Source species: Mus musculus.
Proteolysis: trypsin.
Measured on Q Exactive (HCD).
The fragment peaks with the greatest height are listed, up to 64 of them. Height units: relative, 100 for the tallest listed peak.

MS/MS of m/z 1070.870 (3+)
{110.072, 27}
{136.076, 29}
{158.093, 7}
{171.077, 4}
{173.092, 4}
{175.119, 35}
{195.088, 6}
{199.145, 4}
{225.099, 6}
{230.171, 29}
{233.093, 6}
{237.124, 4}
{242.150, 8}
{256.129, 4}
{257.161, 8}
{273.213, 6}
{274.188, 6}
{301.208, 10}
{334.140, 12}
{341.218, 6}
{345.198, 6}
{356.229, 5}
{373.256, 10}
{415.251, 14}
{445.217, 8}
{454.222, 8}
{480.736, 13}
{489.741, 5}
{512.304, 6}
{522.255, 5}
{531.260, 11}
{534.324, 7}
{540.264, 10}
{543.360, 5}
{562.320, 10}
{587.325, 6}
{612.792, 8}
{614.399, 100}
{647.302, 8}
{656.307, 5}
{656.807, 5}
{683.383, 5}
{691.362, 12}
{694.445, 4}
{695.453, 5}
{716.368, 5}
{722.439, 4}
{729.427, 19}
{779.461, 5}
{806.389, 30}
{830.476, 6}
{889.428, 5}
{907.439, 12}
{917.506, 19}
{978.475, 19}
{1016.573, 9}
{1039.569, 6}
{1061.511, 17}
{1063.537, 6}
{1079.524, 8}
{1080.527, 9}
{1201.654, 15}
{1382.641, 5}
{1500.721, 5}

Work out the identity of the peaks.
[(110.072, "imm. H"), (136.076, "imm. Y"), (158.093, "y1-17"), (173.092, "internal TA"), (175.119, "y1"), (195.088, "internal HG"), (199.145, "internal VV"), (225.099, "internal SH"), (230.171, "whole tag"), (242.150, "internal AVA"), (257.161, "y2-17"), (273.213, "a1"), (274.188, "y2"), (301.208, "b1"), (341.218, "internal AAVV"), (356.229, "y3-17"), (373.256, "y3"), (415.251, "b2"), (534.324, "a3"), (543.360, "y5"), (562.320, "b3"), (614.399, "y6"), (691.362, "b4"), (729.427, "y7"), (806.389, "b5"), (830.476, "y8"), (889.428, "b6-18"), (907.439, "b6"), (917.506, "y9"), (978.475, "b7"), (1016.573, "y10"), (1061.511, "b8-18"), (1079.524, "b8"), (1080.527, "b8 13C"), (1201.654, "y12"), (1382.641, "b11-18")]

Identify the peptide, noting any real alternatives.
1) (tmt)-ANFEDTATYSAVATNSHGQVSTN(deam)AAVVVR, 0.99